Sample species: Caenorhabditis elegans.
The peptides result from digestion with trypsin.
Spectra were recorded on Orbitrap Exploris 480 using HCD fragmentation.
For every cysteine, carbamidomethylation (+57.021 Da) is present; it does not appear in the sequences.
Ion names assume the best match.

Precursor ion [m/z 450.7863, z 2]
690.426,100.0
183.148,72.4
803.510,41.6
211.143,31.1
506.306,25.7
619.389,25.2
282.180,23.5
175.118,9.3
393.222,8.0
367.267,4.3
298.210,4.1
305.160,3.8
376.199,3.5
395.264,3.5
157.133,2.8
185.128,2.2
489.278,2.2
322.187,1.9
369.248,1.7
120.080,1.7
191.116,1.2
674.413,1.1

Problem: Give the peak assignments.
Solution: 175.12: y1, 322.19: y2, 393.22: y3, 506.31: y4, 619.39: y5, 690.43: y6, 803.51: y7, 211.14: b2, 282.18: b3, 395.26: b4, 305.16: y2-NH3, 376.20: y3-NH3, 489.28: y4-NH3, 183.15: a2, 367.27: a4, 157.13: LA-CO internal, 185.13: LA internal, 298.21: LAI internal, 369.25: AIIA internal, 120.08: imm F

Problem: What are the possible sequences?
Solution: PLAIIAFR (0.99)